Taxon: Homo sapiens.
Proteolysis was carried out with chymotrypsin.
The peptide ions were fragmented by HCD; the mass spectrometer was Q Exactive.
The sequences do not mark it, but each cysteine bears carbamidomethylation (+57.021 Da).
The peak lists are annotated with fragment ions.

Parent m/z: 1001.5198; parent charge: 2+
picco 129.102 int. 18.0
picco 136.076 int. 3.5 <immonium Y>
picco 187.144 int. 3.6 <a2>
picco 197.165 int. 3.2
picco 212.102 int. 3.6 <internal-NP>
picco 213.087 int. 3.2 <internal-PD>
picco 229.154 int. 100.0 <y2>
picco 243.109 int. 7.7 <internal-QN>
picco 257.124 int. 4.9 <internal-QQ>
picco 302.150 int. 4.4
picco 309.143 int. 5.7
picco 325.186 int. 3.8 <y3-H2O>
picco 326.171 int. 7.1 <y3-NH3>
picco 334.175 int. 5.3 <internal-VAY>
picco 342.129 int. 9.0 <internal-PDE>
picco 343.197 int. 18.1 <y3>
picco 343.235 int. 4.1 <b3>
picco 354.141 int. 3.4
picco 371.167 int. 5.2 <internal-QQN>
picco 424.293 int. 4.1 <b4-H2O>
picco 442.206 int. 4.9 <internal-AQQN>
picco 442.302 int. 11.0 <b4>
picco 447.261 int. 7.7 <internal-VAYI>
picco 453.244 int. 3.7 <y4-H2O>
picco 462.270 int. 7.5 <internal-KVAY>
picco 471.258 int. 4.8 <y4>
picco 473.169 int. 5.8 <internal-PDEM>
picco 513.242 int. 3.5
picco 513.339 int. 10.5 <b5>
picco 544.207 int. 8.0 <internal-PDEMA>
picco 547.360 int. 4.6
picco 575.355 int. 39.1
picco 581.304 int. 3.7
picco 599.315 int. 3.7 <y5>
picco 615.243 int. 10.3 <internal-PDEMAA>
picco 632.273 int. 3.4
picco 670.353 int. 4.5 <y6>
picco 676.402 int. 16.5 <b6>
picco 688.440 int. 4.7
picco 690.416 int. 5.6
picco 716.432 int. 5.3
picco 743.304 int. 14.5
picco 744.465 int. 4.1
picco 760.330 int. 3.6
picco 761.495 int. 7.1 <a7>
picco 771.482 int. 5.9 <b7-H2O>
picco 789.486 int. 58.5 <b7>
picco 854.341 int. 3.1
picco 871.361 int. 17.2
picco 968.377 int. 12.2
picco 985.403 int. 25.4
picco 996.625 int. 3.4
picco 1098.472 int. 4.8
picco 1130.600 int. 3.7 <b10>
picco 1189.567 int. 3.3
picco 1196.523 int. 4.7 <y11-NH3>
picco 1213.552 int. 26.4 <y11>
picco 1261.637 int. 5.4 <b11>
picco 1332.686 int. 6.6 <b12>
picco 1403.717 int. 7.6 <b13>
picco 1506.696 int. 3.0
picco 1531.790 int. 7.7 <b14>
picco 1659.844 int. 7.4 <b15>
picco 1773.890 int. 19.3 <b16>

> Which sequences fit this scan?
TLKVAYIPDEMAAQQNPL (0.99)

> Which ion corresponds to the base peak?
m/z 229.154 = y2; the last 2 residues (PL), charge 1+.